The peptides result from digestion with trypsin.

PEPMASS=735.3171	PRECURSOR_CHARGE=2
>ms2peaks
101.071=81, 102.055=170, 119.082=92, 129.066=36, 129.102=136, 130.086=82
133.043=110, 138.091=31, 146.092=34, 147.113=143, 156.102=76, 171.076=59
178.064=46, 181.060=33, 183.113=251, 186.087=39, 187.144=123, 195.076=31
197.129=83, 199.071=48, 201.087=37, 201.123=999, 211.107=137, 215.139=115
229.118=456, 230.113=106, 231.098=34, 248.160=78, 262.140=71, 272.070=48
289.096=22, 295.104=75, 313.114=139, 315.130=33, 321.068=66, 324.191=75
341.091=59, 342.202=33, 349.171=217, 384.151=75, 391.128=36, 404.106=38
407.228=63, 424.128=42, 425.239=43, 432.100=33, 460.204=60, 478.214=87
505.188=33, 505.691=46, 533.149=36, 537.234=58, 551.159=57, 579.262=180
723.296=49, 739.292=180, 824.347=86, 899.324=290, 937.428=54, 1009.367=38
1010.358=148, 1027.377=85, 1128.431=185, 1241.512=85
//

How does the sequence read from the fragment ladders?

Given a precursor m/z of 735.3171 and a charge of 2+, the neutral mass equals 1468.620 Da.

y series read C-terminus first; origin at water plus a proton (19.018):
y1 147.113: +128.095 = K
y2 262.140: +115.027 = D
y3 349.171: +87.031 = S
y4 478.214: +129.043 = E
y5 579.262: +101.048 = T
y6 739.292: +160.030 = C(+57.02)
y7 899.324: +160.032 = C(+57.02)
y8 1027.377: +128.053 = Q
y9 1128.431: +101.054 = T
y10 1241.512: +113.081 = L/I
From the final y ion to the whole peptide (MH+): 228.11 = perhaps D + L/I, or E + V (order unknown)

Reading from the N-terminal end, the b series starts at a proton (1.007):
b2 229.118: +228.111 = perhaps D + L/I, or E + V, or M + P (order unknown)
b3 342.202: +113.084 = L/I

So far the sequence reads [228.111 Da]LTQC[Carbamidomethyl]C[Carbamidomethyl]TESDK, with masses in place of the unread parts. Any L could be I.

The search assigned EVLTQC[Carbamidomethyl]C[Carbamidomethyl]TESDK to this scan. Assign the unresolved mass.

228.111 Da is EV, whose residues add up to 228.111.
Peptide mass: 1468.617 Da (calculated).

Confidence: 99%
Fragment matches:
147.11 y1
262.14 y2
349.17 y3
478.21 y4
579.26 y5
739.29 y6
899.32 y7
1027.38 y8
1128.43 y9
1241.51 y10
229.12 b2
342.20 b3
129.10 y1-H2O
130.09 y1-NH3
460.20 y4-H2O
1009.37 y8-H2O
1010.36 y8-NH3
505.19 y8-H2O++
211.11 b2-H2O
324.19 b3-H2O
425.24 b4-H2O
102.06 a1
201.12 a2
187.14 int LT-CO
197.13 int LT-H2O
215.14 int LT
230.11 int TQ
231.10 int TE
289.10 int QC[Carbamidomethyl]
321.07 int C[Carbamidomethyl]C[Carbamidomethyl]
391.13 int C[Carbamidomethyl]TE
551.16 int C[Carbamidomethyl]C[Carbamidomethyl]TE
101.07 imm. Q
133.04 imm. C(cam)